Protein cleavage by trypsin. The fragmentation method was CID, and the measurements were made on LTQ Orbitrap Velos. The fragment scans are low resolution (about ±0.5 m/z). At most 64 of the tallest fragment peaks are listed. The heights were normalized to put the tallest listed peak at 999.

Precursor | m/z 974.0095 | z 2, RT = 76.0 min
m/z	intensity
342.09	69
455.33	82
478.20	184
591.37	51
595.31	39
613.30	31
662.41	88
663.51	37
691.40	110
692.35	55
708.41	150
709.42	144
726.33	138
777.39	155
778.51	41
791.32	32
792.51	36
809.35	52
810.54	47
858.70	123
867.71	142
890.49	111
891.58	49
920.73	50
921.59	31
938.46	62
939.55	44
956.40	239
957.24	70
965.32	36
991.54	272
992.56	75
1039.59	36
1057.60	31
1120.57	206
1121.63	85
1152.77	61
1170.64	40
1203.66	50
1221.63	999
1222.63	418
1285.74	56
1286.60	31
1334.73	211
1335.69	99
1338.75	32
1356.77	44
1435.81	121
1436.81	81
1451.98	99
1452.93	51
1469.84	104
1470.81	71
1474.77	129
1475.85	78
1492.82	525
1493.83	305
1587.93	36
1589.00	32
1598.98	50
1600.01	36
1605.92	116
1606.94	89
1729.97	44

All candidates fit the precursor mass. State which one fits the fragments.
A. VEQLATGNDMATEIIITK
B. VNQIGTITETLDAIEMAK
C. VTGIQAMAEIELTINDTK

B

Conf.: 99%
Labelled peaks:
* 1221.63 = y11
* 1492.82 = y14
* 1222.63 = y11 isotope
* 1493.83 = y14 isotope
* 991.54 = y9
* 956.40 = b9
* 1334.73 = y12
* 1120.57 = y10
* 478.20 = y4
* 777.39 = y7
* 708.41 = b7-H2O
* 867.71 = y16 2+
* 726.33 = b7
* 1474.77 = y14-H2O
* 858.70 = y16-H2O 2+
* 1435.81 = y13
* 1605.92 = y15
* 890.49 = y8
* 1469.84 = b14
* 1335.69 = y12 isotope
* 1606.94 = y15 isotope
* 662.41 = y6
* 1121.63 = y10 isotope
* 455.33 = b4
* 1436.81 = y13 isotope
* 992.56 = y9 isotope
* 1470.81 = b14 isotope
* 957.24 = b9 isotope
* 342.09 = b3
* 938.46 = b9-H2O
* 1152.77 = b11-H2O
* 1285.74 = b12
* 809.35 = b8-H2O
* 591.37 = y5
* 1598.98 = b15
* 1203.66 = y11-H2O
* 891.58 = y8 isotope
* 1729.97 = b16
* 1356.77 = b13
* 778.51 = y7 isotope
* 1170.64 = b11
* 595.31 = b6-H2O
* 663.51 = y6 isotope
* 1039.59 = b10-H2O
* 1600.01 = b15 isotope
* 1587.93 = y15-H2O
* 1338.75 = b13-H2O
* 1589.00 = y15-H2O isotope
* 1057.60 = b10
* 1286.60 = b12 isotope
* 613.30 = b6